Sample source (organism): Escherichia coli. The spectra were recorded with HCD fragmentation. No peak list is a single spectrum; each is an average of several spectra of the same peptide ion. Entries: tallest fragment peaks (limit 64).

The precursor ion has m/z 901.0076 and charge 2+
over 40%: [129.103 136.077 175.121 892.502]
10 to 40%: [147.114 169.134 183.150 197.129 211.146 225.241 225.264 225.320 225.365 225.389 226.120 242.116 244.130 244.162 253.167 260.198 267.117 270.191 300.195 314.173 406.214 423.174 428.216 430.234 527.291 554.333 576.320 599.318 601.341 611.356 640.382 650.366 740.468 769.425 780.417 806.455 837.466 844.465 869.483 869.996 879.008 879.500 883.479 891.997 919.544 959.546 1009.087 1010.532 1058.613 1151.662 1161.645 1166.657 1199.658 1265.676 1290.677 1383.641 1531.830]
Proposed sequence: IRQLENQLGVNLFTR (confidence 0.99)
Formula: C79H133N25O23
Monoisotopic mass: 1800.0006 Da
Intensity explained: 32%
Cleavages seen: 9 of 14
From protein: HTH-type transcriptional regulator HdfR (hdfR, P0A8R9)
Location: 36-50
Protein's organism: Escherichia coli
Residues whose order the peaks leave open: Q3-L4, N6-Q7, G9-V10, L12-T14
Assigned peaks: 892.502 = parent-NH3 2+, 175.121 = y1, 1161.645 = y10, 576.320 = b10 2+, 640.382 = b5, 253.167 = b2-NH3, 891.997 = parent-H2O 2+, 1531.830 = y13, 806.455 = y7, 844.465 = y14 2+, 1290.677 = y11, 1265.676 = b11, 270.191 = b2, 406.214 = y3-NH3, 919.544 = y8, 527.291 = int(RQLE), 1151.662 = b10, 650.366 = y5